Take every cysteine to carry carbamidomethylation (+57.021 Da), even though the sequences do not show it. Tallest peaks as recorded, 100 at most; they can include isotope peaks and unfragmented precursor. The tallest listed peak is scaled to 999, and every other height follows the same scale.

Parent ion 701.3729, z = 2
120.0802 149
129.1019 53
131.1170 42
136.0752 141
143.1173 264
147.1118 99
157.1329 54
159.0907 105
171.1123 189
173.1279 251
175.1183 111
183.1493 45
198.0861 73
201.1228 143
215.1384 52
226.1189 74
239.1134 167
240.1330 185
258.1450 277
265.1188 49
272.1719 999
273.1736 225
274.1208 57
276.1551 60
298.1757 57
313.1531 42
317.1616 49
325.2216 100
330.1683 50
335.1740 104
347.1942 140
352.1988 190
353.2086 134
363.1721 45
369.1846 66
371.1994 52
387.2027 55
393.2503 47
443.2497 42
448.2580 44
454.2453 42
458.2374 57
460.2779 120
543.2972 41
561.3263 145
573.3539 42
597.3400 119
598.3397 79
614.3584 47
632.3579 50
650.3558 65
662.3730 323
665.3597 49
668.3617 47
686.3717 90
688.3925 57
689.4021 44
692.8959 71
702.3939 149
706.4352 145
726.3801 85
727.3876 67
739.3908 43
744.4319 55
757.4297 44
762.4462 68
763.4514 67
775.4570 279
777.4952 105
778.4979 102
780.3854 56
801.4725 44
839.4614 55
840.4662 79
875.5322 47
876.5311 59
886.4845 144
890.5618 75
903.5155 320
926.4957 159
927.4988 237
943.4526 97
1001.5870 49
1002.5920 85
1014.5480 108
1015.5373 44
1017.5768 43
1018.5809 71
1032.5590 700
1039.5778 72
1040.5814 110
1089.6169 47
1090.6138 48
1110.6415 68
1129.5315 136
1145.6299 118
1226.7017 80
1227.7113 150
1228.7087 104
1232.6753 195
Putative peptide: GTGFLSIEPLDPR (0.99)
PTMs: none | Chemical formula: C63H100N16O20 | Calculated monoisotopic mass: 1400.7300 Da | Bonds covered: 8 of 12 | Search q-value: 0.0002 | Precursor neutral mass: 1400.731 Da
Ions assigned:
175.1183  y1
272.1719  y2
387.2027  y3
597.3400  y5
726.3801  y6
839.4614  y7
926.4957  y8
1039.5778  y9
363.1721  b4
1015.5373  b10
369.1846  y3-H2O
198.0861  b3-H2O
458.2374  b5-H2O
335.1740  a4
120.0802  F immonium
273.1736  y2 M+1
598.3397  y5 M+1
727.3876  y6 M+1

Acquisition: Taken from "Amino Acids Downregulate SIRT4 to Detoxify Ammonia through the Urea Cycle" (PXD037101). Taxon: Mus musculus. Proteins were proteolysed with trypsin. Instrument: Orbitrap Fusion Lumos (fragmentation by HCD).